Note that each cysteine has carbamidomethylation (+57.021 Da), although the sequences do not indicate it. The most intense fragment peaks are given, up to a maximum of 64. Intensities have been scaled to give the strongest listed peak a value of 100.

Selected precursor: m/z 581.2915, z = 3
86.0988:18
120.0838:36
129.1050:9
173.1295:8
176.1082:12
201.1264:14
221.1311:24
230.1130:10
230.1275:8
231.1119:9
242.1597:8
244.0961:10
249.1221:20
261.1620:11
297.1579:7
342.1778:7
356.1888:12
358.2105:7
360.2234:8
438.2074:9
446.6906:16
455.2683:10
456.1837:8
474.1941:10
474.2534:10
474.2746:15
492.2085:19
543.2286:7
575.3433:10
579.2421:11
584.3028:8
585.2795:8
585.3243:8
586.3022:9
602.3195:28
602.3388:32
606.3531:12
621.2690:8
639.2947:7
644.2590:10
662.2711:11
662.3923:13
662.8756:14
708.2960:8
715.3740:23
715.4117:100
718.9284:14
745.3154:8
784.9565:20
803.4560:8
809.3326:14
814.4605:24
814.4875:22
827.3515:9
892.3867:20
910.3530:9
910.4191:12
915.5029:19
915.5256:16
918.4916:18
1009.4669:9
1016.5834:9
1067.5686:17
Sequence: FTAGDFSTTVIQNVNK, probability 99%
Mods: none; Calculated mass: 1740.8683 Da; Share of listed intensity explained: 41%; Cleavages seen: 9 of 15; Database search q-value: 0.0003; Taxon: Homo sapiens; Observed mass: 1740.853 Da; Order not shown by the fragments: F1-T2, A3-D5, F6-S7, V14-K16
Annotated peaks: 86.0988: immonium L/I, 221.1311: a2, 230.1130: internal-TAG, 231.1119: b2-H2O, 249.1221: b2, 342.1778: internal-QNV, 358.2105: y6^2, 360.2234: y3, 474.1941: b5-H2O, 474.2746: y4, 492.2085: b5, 602.3195: y5, 621.2690: b6-H2O, 708.2960: b7-H2O, 715.4117: y6, 809.3326: b8-H2O, 814.4875: y7, 827.3515: b8, 915.5256: y8, 1009.4669: b10-H2O, 1016.5834: y9

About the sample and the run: The sample material stems from Homo sapiens. Enzymatic digestion was performed using trypsin. MS/MS acquired on TripleTOF 5600.